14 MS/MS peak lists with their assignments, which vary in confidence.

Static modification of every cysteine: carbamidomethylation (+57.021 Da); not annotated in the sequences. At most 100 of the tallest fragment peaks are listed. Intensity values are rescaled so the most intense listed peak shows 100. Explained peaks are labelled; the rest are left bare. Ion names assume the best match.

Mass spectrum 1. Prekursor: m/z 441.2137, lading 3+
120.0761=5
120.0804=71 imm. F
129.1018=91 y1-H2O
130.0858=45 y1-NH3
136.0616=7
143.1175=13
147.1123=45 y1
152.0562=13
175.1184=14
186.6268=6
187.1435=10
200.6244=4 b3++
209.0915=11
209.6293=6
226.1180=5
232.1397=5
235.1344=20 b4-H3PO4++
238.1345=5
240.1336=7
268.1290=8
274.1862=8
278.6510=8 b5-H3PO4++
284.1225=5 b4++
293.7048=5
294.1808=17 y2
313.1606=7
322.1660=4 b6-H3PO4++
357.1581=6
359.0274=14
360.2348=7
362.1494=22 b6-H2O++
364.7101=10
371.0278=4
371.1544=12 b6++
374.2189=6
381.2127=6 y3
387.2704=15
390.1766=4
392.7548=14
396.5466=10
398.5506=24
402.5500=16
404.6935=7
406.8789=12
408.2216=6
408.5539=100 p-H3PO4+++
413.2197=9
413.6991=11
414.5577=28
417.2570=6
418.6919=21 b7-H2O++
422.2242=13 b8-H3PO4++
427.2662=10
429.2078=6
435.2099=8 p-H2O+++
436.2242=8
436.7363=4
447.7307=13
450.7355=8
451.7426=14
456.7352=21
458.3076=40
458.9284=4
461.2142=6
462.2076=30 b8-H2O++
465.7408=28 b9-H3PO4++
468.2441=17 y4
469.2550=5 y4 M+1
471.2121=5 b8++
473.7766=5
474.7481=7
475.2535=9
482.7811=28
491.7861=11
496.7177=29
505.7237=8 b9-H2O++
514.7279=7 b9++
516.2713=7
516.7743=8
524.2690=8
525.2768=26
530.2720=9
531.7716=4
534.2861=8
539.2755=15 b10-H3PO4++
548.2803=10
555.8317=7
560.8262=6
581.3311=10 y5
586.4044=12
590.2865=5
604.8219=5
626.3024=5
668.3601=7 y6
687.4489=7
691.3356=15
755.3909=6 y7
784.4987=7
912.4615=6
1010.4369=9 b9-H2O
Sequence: RRSS(ph)SSISSFK - 55% or RRS(ph)SSSISSFK - 40%
Too few site-determining ions to place the modification firmly.

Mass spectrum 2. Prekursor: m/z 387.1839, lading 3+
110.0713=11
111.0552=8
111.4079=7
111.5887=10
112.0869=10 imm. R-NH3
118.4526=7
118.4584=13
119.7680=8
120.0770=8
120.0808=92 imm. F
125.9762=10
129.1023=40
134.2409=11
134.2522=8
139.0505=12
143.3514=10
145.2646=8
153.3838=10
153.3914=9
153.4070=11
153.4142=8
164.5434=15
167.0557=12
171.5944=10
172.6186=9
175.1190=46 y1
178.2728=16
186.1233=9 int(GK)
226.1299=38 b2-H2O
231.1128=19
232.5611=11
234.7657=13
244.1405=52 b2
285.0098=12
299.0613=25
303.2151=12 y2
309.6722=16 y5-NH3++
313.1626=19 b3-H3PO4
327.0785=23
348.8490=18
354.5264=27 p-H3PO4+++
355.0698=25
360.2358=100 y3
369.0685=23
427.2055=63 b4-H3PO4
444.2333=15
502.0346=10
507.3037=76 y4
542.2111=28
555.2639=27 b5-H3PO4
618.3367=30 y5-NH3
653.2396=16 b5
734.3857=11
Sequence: RSS(ph)NQFGKR - 50% or RS(ph)SNQFGKR - 45%
Too few site-determining ions to place the modification firmly.

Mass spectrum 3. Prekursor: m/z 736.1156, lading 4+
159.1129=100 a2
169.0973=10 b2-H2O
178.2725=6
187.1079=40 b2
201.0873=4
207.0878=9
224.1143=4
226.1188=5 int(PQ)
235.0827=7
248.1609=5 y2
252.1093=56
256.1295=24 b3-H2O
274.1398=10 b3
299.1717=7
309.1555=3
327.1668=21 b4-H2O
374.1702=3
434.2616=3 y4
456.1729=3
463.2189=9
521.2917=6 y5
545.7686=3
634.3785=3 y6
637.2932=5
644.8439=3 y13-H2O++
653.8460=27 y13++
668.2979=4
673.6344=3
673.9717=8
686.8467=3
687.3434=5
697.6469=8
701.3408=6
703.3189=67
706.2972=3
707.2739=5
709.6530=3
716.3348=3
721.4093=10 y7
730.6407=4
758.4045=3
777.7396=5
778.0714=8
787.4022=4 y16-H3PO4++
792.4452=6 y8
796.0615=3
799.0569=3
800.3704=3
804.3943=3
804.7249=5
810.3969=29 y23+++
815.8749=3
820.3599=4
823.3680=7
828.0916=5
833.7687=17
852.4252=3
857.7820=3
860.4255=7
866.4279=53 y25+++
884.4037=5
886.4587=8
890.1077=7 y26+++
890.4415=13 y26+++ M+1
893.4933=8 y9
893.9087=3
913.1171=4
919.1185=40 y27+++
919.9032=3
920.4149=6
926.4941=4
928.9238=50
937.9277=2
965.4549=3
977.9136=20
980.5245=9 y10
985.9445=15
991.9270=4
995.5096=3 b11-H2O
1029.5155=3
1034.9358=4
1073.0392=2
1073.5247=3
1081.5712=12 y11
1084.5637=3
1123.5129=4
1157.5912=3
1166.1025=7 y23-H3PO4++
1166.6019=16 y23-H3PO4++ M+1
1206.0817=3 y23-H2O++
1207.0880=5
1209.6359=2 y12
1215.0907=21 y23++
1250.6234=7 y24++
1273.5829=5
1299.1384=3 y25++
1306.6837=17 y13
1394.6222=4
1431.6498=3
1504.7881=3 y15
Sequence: SVSAPAPSTSKEKS(ph)PTPQTSTASLSSVTK - 70% or SVSAPAPSTS(ph)KEKSPTPQTSTASLSSVTK - 10% or SVSAPAPS(ph)TSKEKSPTPQTSTASLSSVTK - 10% or SVSAPAPSTSKEKSPT(ph)PQTSTASLSSVTK - 5%
Too few site-determining ions to place the modification firmly.

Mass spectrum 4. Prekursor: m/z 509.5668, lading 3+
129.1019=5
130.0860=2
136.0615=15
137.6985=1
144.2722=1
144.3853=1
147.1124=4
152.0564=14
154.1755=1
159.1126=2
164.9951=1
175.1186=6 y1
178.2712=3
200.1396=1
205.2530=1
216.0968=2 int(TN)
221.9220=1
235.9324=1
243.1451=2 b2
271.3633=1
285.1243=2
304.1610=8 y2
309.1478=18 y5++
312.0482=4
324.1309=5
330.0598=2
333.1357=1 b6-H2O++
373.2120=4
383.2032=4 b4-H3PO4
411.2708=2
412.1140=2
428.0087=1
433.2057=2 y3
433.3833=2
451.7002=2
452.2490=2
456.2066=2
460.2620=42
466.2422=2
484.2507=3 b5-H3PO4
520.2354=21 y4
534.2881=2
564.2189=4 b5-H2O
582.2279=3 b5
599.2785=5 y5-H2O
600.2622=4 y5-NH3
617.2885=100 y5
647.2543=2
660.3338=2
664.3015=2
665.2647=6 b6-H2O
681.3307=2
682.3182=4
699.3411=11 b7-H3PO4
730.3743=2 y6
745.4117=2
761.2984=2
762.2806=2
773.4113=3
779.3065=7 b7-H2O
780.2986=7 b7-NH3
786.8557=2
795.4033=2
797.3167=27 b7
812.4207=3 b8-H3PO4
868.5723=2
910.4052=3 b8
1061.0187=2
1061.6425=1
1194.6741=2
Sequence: KNS(ph)ATTNLPSEER - 99%

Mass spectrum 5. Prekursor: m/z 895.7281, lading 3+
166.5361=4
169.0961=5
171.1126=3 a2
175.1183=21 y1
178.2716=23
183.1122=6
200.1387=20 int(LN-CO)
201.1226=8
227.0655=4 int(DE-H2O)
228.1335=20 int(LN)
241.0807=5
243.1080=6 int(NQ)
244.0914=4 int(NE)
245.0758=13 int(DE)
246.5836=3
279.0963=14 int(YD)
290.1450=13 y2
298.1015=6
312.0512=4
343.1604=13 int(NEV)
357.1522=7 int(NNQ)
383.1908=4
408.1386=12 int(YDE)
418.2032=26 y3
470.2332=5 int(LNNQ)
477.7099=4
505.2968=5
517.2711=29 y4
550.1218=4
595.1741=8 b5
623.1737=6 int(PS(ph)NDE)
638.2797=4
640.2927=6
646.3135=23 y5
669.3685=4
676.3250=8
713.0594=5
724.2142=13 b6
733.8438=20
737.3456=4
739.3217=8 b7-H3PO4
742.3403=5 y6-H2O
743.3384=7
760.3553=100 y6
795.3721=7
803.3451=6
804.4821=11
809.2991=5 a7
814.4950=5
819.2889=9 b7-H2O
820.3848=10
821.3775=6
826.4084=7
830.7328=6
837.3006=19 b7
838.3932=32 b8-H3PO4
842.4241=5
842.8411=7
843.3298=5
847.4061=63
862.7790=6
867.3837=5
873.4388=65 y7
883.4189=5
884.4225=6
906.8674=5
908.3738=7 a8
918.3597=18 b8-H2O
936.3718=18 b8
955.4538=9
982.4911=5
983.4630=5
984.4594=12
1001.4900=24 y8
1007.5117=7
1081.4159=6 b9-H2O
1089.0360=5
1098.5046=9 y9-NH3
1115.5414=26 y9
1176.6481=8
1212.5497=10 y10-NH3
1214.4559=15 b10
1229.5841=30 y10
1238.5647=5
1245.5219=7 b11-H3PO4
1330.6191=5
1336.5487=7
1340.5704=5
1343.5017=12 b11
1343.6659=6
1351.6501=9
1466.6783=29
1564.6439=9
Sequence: TPS(ph)NDELVYDELNNQINEVQDR - 50% or T(ph)PSNDELVYDELNNQINEVQDR - 45%
Too few site-determining ions to place the modification firmly.

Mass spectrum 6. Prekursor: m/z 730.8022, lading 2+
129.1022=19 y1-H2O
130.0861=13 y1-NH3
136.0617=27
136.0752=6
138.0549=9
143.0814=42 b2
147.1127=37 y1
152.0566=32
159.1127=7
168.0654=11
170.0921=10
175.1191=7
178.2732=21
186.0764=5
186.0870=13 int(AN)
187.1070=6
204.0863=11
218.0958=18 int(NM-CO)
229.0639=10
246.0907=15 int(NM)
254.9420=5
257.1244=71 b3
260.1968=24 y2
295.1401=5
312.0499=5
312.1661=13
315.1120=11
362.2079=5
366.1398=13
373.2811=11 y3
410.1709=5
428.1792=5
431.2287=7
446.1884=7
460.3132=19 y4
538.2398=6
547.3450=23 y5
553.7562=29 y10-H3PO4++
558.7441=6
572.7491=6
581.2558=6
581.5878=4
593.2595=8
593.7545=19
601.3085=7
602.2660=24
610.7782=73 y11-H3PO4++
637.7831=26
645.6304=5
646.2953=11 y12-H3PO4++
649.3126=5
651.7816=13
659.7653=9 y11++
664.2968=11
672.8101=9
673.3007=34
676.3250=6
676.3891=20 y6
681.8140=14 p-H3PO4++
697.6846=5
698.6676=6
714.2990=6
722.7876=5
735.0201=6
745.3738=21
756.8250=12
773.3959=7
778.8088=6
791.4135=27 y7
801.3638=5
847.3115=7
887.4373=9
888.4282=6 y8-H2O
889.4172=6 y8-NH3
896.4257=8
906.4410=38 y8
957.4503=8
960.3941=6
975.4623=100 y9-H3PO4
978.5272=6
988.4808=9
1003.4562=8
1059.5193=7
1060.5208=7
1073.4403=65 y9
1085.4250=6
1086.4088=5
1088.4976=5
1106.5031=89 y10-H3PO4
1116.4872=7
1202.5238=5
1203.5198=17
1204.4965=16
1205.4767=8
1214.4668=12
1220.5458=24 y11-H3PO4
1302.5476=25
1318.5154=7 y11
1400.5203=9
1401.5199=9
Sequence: AANMS(ph)DDESSLIK - 99%

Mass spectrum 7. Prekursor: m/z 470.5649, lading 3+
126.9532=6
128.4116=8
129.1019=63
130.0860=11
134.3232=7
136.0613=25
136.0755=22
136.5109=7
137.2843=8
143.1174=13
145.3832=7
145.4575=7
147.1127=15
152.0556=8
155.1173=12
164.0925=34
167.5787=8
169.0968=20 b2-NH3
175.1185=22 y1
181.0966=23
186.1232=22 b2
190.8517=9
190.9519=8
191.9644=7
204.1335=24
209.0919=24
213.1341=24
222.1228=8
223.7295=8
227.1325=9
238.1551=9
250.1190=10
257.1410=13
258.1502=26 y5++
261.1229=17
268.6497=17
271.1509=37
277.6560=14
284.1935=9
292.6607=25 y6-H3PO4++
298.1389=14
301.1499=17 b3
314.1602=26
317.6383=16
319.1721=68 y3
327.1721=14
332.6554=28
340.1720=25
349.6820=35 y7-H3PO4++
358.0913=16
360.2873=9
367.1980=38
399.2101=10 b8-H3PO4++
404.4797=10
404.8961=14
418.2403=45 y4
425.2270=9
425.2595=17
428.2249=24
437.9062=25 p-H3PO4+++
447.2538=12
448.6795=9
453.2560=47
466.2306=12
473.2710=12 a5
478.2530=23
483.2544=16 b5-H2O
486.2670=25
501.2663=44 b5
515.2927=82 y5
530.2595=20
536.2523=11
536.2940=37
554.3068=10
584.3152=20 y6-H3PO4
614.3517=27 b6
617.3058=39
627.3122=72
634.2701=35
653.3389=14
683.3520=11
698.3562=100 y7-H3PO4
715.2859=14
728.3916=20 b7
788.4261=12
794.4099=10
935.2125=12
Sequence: GKDSIINS(ph)PVSGR - 99%

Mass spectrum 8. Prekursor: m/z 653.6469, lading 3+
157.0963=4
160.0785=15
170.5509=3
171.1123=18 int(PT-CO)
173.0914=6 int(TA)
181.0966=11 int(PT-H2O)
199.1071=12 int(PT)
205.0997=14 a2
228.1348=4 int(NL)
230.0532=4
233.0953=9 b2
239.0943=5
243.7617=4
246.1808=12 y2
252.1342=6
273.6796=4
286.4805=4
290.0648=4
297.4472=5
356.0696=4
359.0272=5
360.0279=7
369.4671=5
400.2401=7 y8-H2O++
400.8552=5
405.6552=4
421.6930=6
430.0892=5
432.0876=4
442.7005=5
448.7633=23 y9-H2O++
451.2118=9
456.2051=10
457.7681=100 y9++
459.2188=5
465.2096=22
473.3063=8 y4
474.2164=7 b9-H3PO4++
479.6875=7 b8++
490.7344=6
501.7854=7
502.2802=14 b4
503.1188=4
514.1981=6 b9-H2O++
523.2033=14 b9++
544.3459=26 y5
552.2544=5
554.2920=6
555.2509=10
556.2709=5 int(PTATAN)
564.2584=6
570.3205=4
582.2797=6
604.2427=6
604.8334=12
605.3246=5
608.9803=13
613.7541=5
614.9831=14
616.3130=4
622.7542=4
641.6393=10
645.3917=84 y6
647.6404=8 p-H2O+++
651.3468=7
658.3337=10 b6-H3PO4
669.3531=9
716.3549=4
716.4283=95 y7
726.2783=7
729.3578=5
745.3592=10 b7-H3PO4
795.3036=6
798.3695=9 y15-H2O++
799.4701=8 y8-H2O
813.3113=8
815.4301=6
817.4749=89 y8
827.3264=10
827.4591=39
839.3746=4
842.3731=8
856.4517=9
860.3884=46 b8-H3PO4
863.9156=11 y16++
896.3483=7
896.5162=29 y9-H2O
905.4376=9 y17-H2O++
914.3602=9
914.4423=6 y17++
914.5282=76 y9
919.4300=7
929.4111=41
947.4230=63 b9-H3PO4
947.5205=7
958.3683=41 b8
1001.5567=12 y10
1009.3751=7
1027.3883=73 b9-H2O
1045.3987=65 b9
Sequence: MTLRSS(ph)SDSPTATANLVK - 40% or MTLRS(ph)SSDSPTATANLVK - 35% or MTLRSSS(ph)DSPTATANLVK - 20%
Too few site-determining ions to place the modification firmly.

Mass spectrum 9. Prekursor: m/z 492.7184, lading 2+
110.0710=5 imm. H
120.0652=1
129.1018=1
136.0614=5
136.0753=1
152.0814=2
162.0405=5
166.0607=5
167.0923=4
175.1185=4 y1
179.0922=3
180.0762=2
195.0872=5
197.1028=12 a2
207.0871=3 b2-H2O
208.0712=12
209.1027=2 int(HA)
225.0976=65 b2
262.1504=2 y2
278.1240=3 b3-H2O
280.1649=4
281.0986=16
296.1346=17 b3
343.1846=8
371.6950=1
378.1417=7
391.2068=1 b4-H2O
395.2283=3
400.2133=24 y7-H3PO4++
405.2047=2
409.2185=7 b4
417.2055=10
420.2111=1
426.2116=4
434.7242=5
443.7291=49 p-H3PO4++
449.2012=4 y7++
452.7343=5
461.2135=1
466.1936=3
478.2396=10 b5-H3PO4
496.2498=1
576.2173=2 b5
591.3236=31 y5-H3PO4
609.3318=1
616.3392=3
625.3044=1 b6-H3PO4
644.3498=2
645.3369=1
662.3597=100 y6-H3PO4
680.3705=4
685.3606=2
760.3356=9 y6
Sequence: SHAIS(ph)FSR - 75% or SHAISFS(ph)R - 25%
Too few site-determining ions to place the modification firmly.

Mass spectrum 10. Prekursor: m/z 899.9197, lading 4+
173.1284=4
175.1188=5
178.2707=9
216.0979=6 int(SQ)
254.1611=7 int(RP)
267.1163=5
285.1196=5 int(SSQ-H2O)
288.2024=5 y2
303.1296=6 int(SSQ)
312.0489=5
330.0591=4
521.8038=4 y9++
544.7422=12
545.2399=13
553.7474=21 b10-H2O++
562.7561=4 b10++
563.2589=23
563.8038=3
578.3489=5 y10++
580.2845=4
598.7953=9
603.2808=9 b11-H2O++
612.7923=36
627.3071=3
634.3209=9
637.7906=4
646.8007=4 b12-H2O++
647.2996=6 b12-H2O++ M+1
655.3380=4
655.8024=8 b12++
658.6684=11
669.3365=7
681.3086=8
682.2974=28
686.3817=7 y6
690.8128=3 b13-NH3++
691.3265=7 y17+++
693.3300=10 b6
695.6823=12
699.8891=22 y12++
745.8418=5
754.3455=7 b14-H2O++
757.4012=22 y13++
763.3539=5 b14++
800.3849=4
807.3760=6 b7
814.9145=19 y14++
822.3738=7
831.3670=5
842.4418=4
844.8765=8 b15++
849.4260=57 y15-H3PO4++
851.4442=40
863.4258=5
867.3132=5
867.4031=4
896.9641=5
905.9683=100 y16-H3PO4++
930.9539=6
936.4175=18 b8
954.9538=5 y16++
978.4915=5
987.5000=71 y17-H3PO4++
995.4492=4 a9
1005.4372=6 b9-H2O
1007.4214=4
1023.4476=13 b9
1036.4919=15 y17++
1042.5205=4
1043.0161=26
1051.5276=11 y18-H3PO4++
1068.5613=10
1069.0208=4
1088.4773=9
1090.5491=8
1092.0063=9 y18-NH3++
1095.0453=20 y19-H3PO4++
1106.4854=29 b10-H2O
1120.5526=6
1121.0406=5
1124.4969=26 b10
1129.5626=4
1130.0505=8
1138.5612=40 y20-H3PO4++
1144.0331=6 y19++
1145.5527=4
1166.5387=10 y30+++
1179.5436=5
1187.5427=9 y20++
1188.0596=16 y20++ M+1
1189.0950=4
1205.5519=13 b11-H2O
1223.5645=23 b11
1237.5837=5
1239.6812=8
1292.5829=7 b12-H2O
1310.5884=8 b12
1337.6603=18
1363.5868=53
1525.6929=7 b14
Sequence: VNNDHINESTVSSQYLS(ph)DDNELSLRPATERI - 99%

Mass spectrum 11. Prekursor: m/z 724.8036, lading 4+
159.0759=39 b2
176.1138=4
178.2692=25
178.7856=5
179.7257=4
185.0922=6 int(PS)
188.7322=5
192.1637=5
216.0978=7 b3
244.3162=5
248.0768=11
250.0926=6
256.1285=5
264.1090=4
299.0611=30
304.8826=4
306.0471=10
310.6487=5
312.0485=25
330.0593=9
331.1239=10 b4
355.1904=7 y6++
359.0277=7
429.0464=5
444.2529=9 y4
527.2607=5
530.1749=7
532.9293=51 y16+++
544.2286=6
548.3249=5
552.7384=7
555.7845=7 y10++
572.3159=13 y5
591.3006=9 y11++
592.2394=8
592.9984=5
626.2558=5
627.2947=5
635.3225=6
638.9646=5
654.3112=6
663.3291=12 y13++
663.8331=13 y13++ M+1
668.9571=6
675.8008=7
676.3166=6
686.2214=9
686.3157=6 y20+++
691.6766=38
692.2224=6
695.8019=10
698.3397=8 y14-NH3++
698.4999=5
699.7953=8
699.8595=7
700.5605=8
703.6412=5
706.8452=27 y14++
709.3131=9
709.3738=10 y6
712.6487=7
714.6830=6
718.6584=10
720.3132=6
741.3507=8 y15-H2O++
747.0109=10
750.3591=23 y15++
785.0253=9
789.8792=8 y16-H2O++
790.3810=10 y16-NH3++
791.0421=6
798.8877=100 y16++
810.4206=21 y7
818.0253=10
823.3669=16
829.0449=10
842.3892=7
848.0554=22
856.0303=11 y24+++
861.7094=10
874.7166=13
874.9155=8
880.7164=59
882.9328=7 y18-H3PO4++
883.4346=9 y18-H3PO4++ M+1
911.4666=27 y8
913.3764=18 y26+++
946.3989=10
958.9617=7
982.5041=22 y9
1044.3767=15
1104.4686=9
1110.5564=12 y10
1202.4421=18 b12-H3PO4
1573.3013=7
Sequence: SAGDDNLS(ph)GHS(ph)VPSSGSAQATTHQTAPR - 98%

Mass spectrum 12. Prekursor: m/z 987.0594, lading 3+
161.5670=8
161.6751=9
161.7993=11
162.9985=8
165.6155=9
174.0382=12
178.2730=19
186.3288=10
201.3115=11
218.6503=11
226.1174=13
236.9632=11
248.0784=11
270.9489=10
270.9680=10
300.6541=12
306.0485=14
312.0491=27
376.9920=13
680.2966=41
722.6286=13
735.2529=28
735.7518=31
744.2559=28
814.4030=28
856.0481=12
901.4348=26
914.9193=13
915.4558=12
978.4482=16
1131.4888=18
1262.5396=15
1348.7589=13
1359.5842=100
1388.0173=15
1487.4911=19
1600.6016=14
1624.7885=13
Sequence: unknown

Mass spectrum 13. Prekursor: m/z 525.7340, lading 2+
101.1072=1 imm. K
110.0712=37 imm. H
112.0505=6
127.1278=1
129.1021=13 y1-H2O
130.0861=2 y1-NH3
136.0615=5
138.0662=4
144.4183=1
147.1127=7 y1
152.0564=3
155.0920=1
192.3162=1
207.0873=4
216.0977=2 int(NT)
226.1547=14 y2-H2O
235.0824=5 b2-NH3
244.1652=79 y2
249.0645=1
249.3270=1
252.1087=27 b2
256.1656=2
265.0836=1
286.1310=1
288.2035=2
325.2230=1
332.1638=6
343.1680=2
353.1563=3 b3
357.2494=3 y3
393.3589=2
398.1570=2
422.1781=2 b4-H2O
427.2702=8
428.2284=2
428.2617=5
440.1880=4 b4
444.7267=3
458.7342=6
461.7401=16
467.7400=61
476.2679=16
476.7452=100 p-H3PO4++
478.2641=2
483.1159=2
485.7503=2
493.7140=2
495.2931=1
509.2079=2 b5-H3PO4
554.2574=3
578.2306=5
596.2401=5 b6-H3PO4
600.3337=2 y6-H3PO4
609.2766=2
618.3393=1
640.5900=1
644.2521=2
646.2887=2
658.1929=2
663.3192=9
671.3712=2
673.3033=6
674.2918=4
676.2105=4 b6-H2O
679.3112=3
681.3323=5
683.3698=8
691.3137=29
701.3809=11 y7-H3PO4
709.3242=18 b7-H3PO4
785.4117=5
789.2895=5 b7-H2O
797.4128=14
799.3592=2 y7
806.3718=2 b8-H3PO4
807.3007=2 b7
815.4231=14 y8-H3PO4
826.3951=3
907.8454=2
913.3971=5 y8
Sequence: HNTSS(ph)SIPK - 55% or HNTSSS(ph)IPK - 20% or HNTS(ph)SSIPK - 15% or HNT(ph)SSSIPK - 5%
Too few site-determining ions to place the modification firmly.

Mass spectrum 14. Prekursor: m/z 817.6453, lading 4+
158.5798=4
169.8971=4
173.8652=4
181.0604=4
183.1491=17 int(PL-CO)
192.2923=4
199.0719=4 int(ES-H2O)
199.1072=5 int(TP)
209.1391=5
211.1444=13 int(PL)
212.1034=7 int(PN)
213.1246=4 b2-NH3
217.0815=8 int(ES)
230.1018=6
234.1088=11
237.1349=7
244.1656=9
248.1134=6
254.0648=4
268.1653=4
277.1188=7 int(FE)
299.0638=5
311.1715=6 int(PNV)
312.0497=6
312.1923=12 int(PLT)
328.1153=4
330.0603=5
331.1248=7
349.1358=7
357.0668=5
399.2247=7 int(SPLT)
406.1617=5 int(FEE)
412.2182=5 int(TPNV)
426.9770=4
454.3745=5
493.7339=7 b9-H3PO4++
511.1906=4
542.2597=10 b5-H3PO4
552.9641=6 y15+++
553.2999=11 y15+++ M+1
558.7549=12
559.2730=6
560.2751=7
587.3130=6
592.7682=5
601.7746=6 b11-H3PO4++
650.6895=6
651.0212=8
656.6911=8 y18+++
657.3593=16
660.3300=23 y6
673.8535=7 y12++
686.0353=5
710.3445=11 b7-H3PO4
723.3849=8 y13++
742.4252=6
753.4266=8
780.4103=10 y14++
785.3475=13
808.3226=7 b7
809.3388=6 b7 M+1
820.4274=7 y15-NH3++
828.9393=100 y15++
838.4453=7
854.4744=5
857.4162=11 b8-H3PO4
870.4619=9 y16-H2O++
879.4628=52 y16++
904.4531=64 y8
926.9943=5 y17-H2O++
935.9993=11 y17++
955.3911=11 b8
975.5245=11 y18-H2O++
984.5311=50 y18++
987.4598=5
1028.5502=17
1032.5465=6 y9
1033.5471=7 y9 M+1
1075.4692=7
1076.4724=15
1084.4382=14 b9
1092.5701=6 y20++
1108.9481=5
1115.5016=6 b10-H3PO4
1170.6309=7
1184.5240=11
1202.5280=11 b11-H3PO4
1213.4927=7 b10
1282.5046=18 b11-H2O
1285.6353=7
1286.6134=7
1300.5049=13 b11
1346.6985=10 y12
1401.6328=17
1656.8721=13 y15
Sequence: TKNES(ph)PAFEESPLTPNVSNLKPFPSQSNK - 75% or T(ph)KNESPAFEESPLTPNVSNLKPFPSQSNK - 25%
Too few site-determining ions to place the modification firmly.

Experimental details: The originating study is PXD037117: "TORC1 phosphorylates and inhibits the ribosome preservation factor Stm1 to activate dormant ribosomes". The study's record names Saccharomyces cerevisiae and Homo sapiens. The instrument was Orbitrap Fusion Lumos.